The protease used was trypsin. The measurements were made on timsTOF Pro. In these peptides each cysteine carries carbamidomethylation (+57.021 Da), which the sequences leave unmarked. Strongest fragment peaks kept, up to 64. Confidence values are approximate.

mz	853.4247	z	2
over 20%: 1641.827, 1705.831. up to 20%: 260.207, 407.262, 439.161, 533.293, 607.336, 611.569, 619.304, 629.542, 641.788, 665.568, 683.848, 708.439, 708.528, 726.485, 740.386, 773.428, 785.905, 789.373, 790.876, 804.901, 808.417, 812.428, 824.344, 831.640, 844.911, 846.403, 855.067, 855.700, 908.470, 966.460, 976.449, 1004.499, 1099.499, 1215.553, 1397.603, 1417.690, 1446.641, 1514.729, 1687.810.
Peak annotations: y3 +FLK (407.262); y5 +AE (607.336); y8 +PM[+15.9949]D (966.460); y14 2+ (789.373); b7 (740.386); b10 +PM[+15.9949]D (1099.499); b13 +AEF (1446.641); precursor-NH3 2+ (844.911); precursor (1705.831)
Sequence: KPGQDLTPM[+15.9949]DAEFLK 90%
Mods: oxidation on M9 | Precursor error: -2.6 ppm | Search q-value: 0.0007 | Neutral mass: 1704.835 Da